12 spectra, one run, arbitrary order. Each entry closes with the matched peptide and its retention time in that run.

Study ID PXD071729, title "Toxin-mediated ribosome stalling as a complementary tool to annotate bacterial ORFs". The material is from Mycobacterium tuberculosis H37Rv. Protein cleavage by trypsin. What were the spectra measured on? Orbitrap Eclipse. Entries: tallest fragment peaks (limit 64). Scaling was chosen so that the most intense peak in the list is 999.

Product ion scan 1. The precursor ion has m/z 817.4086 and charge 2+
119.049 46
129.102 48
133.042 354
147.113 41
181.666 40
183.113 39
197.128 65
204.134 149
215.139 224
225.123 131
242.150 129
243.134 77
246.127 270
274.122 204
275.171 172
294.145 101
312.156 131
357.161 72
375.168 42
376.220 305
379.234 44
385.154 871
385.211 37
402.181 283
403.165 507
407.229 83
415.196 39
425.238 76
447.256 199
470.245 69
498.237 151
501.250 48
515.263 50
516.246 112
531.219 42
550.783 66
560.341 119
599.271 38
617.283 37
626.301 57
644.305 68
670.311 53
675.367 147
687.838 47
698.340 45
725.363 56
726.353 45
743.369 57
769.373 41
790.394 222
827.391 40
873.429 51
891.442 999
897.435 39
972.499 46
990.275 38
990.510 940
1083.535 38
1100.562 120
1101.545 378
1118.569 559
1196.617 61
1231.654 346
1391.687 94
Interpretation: ELC(+57.02)LQVTDDLATAGK
Confidence: 99%
Could also be: none
Peak annotations:
147.113 → y1
204.134 → y2
275.171 → y3
376.220 → y4
447.256 → y5
560.341 → y6
675.367 → y7
790.394 → y8
891.442 → y9
990.510 → y10
1118.569 → y11
1231.654 → y12
1391.687 → y13
243.134 → b2
403.165 → b3
516.246 → b4
644.305 → b5
743.369 → b6
129.102 → y1-H2O
873.429 → y9-H2O
972.499 → y10-H2O
1100.562 → y11-H2O
1101.545 → y11-NH3
550.783 → y11-H2O++
687.838 → y13-NH3++
225.123 → b2-H2O
385.154 → b3-H2O
498.237 → b4-H2O
626.301 → b5-H2O
725.363 → b6-H2O
726.353 → b6-NH3
827.391 → b7-NH3
215.139 → a2
375.168 → a3
242.150 → internal LQ
246.127 → internal LC(+57.02)-CO
274.122 → internal LC(+57.02)
402.181 → internal C(+57.02)LQ
501.250 → internal C(+57.02)LQV
515.263 → internal LC(+57.02)LQ
133.042 → Imm-C(cam)
RT (min): 87.3

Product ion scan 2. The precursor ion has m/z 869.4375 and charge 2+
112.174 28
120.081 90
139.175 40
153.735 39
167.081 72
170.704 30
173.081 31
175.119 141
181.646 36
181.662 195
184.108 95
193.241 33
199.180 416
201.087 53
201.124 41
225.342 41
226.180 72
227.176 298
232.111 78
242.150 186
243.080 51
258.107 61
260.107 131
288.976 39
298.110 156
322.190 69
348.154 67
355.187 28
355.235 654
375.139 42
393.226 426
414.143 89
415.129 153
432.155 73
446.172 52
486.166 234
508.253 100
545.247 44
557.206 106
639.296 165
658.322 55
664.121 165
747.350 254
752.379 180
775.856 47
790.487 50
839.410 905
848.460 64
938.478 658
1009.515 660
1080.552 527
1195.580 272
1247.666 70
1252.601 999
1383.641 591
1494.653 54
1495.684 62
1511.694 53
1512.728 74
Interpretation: LLQMGDAAVSLMDAFR
Confidence: 99%
Could also be: none
Peak annotations:
175.119 → y1
322.190 → y2
393.226 → y3
508.253 → y4
639.296 → y5
752.379 → y6
839.410 → y7
938.478 → y8
1009.515 → y9
1080.552 → y10
1195.580 → y11
1252.601 → y12
1383.641 → y13
1511.694 → y14
227.176 → b2
355.235 → b3
658.322 → b6
747.350 → y14-H2O++
199.180 → a2
201.124 → internal SL
232.111 → internal QM-CO
242.150 → internal LQ
258.107 → internal DAA
260.107 → internal QM
432.155 → internal QMGD
120.081 → Imm-F
RT (min): 115.5

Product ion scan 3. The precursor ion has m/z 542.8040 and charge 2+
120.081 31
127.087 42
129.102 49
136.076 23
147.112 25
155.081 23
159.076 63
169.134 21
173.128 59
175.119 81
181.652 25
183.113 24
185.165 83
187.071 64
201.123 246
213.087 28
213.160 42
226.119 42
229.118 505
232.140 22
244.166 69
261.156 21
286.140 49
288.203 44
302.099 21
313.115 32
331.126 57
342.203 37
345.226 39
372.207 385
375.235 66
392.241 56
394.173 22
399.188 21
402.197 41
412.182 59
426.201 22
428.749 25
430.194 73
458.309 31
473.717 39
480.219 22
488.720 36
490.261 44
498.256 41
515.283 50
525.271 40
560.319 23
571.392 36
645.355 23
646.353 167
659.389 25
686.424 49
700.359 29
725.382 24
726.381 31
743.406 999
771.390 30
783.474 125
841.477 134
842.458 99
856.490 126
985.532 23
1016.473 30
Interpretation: VEIPGVDTVR
Confidence: 99%
Could also be: none
Peak annotations:
175.119 → y1
375.235 → y3
490.261 → y4
646.353 → y6
743.406 → y7
372.207 → y7++
856.490 → y8
428.749 → y8++
985.532 → y9
229.118 → b2
342.203 → b3
726.381 → y7-NH3
201.123 → a2
127.087 → internal PG-CO
155.081 → internal PG
RT (min): 69.6

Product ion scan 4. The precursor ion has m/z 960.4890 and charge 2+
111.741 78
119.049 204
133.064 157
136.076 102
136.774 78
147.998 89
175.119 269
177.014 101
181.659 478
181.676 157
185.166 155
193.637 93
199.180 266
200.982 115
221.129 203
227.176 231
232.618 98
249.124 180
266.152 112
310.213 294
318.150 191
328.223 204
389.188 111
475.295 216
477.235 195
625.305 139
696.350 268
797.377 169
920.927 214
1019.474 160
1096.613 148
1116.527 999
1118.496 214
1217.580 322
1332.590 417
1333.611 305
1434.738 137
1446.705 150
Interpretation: LITFIDTPGHEAFTAMR
Confidence: 99%
Could also be: none
Peak annotations:
175.119 → y1
696.350 → y6
1019.474 → y9
1116.527 → y10
1217.580 → y11
1332.590 → y12
227.176 → b2
328.223 → b3
475.295 → b4
310.213 → b3-H2O
199.180 → a2
221.129 → internal TF-CO
249.124 → internal TF
477.235 → internal TFID
RT (min): 95.4

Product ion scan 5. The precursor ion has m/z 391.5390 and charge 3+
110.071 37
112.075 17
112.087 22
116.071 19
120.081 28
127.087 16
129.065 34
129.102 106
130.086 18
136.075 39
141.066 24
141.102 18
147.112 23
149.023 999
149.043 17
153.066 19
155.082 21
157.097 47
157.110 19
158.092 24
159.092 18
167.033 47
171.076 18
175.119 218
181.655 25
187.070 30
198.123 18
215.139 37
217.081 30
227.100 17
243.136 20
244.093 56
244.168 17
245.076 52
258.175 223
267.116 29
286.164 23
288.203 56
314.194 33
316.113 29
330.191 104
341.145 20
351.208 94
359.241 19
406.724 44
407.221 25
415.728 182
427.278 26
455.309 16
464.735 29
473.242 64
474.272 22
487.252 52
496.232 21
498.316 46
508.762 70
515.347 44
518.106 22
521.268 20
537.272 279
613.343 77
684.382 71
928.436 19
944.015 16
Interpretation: VGADEADALRR
Confidence: 99%
Could also be: none
Peak annotations:
175.119 → y1
515.347 → y4
258.175 → y4++
351.208 → y6++
415.728 → y7++
473.242 → y8++
508.762 → y9++
537.272 → y10++
157.097 → b2
157.110 → y1-H2O
158.092 → y1-NH3
314.194 → y2-NH3
427.278 → y3-NH3
498.316 → y4-NH3
613.343 → y5-NH3
684.382 → y6-NH3
406.724 → y7-H2O++
407.221 → y7-NH3++
464.735 → y8-NH3++
129.102 → a2
129.065 → internal GA
187.070 → internal AD
217.081 → internal DE-CO
244.093 → internal GAD
245.076 → internal DE
316.113 → internal ADE
112.087 → Imm-R-NH3
RT (min): 38.6

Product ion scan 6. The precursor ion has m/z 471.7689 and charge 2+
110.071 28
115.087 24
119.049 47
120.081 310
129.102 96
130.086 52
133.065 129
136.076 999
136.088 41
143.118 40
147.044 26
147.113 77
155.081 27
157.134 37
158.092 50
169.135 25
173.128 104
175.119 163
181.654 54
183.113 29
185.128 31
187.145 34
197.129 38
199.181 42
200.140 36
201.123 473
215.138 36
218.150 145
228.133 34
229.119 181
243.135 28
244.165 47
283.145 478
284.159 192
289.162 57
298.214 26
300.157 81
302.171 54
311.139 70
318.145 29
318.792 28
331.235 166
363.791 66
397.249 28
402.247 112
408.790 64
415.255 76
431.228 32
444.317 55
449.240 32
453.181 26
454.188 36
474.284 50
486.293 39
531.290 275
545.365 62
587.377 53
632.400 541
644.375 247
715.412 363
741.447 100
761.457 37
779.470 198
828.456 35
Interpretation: YFSTILAK
Confidence: 99%
Could also be: none
Peak annotations:
147.113 → y1
218.150 → y2
331.235 → y3
444.317 → y4
545.365 → y5
632.400 → y6
779.470 → y7
311.139 → b2
129.102 → y1-H2O
130.086 → y1-NH3
200.140 → y2-H2O
201.123 → y2-NH3
761.457 → y7-H2O
283.145 → a2
157.134 → internal LA-CO
185.128 → internal LA
187.145 → internal TI-CO
197.129 → internal TI-H2O
215.138 → internal TI
284.159 → internal STI-H2O
298.214 → internal ILA
302.171 → internal STI
415.255 → internal STIL
449.240 → internal FSTI
120.081 → Imm-F
136.076 → Imm-Y
RT (min): 71.6

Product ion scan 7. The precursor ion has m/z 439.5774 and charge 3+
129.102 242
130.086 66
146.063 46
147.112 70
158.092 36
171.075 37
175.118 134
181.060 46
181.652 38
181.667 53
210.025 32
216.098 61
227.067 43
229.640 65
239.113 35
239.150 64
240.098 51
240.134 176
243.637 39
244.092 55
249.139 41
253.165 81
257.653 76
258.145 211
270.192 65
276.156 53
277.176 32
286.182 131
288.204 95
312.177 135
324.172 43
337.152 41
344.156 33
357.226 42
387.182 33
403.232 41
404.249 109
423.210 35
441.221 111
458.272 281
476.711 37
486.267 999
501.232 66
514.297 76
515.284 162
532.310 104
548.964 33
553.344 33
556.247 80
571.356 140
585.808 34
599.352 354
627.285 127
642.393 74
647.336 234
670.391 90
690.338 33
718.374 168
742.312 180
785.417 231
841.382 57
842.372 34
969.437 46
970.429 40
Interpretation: LRSELADQKEK
Confidence: 99%
Could also be: none
Peak annotations:
147.112 → y1
276.156 → y2
404.249 → y3
532.310 → y4
647.336 → y5
324.172 → y5++
718.374 → y6
270.192 → b2
357.226 → b3
486.267 → b4
243.637 → b4++
599.352 → b5
670.391 → b6
785.417 → b7
585.808 → b10++
129.102 → y1-H2O
130.086 → y1-NH3
258.145 → y2-H2O
514.297 → y4-H2O
515.284 → y4-NH3
257.653 → y4-H2O++
253.165 → b2-NH3
458.272 → a4
571.356 → a5
642.393 → a6
216.098 → internal DQ-CO
244.092 → internal DQ
501.232 → internal DQKE
Probable second peptide in the scan: MSQQVDADEHR, charge 3, m/z 439.19; its peaks: y1 175.118, y2 312.177, y3 441.221, y4 556.247, y5 627.285, y6 742.312, y7 841.382, y8 969.437
RT (min): 24.2

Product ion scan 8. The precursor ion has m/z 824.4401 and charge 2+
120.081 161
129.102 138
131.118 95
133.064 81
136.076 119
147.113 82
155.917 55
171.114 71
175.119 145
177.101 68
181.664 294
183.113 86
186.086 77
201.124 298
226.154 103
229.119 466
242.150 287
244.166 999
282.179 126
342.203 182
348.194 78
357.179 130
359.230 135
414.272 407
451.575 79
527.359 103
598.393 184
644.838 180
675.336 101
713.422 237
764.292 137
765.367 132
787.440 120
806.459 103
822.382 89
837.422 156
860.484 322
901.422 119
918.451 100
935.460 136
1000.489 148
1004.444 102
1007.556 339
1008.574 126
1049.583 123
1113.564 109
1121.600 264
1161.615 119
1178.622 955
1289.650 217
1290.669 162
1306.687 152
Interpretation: IDLQGNFFDAIGLPK
Confidence: 99%
Could also be: none
Peak annotations:
147.113 → y1
244.166 → y2
414.272 → y4
527.359 → y5
598.393 → y6
713.422 → y7
860.484 → y8
1007.556 → y9
1121.600 → y10
1178.622 → y11
1306.687 → y12
229.119 → b2
342.203 → b3
935.460 → b8
129.102 → y1-H2O
226.154 → y2-H2O
1289.650 → y12-NH3
644.838 → y12-H2O++
201.124 → a2
171.114 → internal IG
186.086 → internal QG
242.150 → internal LQ
357.179 → internal DLQ
120.081 → Imm-F
RT (min): 109.7

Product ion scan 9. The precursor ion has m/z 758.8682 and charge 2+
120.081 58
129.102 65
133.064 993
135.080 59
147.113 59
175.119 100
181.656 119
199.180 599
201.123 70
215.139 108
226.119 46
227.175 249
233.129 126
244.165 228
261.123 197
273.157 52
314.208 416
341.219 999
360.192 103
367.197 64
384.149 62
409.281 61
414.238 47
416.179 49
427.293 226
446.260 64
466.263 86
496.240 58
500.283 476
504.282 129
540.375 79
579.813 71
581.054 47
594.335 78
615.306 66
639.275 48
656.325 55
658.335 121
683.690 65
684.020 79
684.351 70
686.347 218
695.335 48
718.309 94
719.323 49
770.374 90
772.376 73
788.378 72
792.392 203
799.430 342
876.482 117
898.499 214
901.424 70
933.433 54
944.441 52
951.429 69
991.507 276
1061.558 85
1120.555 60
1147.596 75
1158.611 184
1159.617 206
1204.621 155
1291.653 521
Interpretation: GDADPYVLADPVER
Confidence: 99%
Could also be: none
Peak annotations:
175.119 → y1
500.283 → y4
615.306 → y5
686.347 → y6
799.430 → y7
898.499 → y8
1061.558 → y9
1158.611 → y10
579.813 → y10++
718.309 → b7
1159.617 → y10 isotope
Probable second peptide in the scan: ILSGGVDSTALYPPK, charge 2, m/z 759.41; its peaks: y1 147.113, b2 227.175, y2 244.165, b3 314.208, y3 341.219, y4 504.282, y8 876.482, y9 991.507, y11 1147.596, y12 1204.621, y13 1291.653
RT (min): 75.8

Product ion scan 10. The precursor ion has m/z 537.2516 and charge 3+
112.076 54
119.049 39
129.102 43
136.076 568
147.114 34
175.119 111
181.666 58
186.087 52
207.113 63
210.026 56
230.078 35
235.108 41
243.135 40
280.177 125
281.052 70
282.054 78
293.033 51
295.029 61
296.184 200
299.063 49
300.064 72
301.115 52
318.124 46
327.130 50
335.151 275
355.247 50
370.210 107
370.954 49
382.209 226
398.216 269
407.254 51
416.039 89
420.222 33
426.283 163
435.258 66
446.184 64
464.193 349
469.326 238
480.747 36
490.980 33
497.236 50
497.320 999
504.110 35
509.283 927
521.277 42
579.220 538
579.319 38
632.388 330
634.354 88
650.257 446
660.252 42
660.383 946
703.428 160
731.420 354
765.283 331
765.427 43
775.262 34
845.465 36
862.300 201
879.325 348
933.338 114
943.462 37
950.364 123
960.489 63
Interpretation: RVVAAYANDADEC(+57.02)R
Confidence: 99%
Could also be: none
Peak annotations:
175.119 → y1
335.151 → y2
464.193 → y3
579.220 → y4
650.257 → y5
765.283 → y6
879.325 → y7
950.364 → y8
355.247 → b3
426.283 → b4
497.320 → b5
660.383 → b6
731.420 → b7
845.465 → b8
960.489 → b9
480.747 → b9++
318.124 → y2-NH3
446.184 → y3-H2O
862.300 → y7-NH3
933.338 → y8-NH3
943.462 → b9-NH3
469.326 → a5
632.388 → a6
703.428 → a7
186.087 → internal AN
207.113 → internal AY-CO
230.078 → internal ND
235.108 → internal AY
301.115 → internal AND
136.076 → Imm-Y
RT (min): 37.8

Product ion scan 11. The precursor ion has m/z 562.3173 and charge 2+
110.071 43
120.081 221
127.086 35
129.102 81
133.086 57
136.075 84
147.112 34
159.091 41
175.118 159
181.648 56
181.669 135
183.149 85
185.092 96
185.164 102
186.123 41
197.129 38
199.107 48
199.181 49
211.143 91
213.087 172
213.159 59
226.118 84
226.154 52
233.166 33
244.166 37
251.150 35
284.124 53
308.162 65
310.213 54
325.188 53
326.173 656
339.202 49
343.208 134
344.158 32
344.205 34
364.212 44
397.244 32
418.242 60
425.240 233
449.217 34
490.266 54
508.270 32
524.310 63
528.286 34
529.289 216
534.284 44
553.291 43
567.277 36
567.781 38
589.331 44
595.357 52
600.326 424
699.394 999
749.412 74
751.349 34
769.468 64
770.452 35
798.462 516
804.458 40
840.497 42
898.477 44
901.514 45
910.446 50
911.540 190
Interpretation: DPLVVAWPAR
Confidence: 99%
Could also be: none
Peak annotations:
175.118 → y1
343.208 → y3
529.289 → y4
600.326 → y5
699.394 → y6
798.462 → y7
911.540 → y8
213.087 → b2
326.173 → b3
425.240 → b4
524.310 → b5
308.162 → b3-H2O
185.092 → a2
397.244 → a4
183.149 → internal PL-CO
185.164 → internal LV-CO
211.143 → internal PL
213.159 → internal LV
310.213 → internal PLV
159.091 → Imm-W
RT (min): 89.6

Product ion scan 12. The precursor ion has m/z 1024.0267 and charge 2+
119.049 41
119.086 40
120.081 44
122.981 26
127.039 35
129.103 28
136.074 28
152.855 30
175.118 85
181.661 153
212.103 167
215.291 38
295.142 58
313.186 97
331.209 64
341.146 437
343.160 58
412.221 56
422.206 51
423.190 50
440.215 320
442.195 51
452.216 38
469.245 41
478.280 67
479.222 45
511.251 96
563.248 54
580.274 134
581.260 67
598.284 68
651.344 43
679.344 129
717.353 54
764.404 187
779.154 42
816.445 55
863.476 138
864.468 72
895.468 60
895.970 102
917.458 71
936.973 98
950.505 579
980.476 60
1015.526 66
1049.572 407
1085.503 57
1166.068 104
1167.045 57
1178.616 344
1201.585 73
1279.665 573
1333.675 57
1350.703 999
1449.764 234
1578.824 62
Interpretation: VGTPNEVATEVSVNTAFGVR
Confidence: 99%
Could also be: none
Peak annotations:
175.118 → y1
331.209 → y3
478.280 → y4
764.404 → y7
863.476 → y8
950.505 → y9
1049.572 → y10
1178.616 → y11
1279.665 → y12
1350.703 → y13
1449.764 → y14
1578.824 → y15
895.468 → y17++
469.245 → b5
598.284 → b6
1333.675 → y13-NH3
936.973 → y18-H2O++
452.216 → b5-NH3
580.274 → b6-H2O
581.260 → b6-NH3
679.344 → b7-H2O
980.476 → b10-H2O
129.103 → a2
1015.526 → p-NH3++
212.103 → internal PN
341.146 → internal PNE
343.160 → internal NEV
440.215 → internal PNEV
442.195 → internal TPNE
511.251 → internal PNEVA
120.081 → Imm-F
895.970 → y17++ isotope
RT (min): 90.6